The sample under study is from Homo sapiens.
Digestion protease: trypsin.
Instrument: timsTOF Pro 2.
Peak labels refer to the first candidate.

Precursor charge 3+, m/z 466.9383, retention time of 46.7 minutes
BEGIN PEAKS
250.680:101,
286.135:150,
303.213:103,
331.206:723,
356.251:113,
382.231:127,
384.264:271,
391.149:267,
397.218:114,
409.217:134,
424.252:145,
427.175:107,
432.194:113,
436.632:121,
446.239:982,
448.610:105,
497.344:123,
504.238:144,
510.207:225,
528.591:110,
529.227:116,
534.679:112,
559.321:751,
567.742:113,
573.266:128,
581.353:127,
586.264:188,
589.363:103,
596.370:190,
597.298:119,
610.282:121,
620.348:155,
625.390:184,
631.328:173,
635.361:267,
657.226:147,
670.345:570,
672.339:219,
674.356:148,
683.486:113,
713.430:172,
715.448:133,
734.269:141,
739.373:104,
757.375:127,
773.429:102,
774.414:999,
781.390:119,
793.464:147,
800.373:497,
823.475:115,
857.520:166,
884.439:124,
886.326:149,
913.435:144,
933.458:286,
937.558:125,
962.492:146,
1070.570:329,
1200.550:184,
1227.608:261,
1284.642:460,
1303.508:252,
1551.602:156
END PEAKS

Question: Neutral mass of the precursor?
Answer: M = (m/z − 1.00728) × 3 = 1397.793 Da.

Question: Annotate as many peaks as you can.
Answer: y3 331.206, y4 446.239, y5 559.321, y7 774.414, b4 384.264, b5 497.344, y6-NH3 670.345, y7-NH3 757.375, b8-NH3 823.475

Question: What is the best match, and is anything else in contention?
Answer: LKAAIQSQLDGVR
Confidence: 99%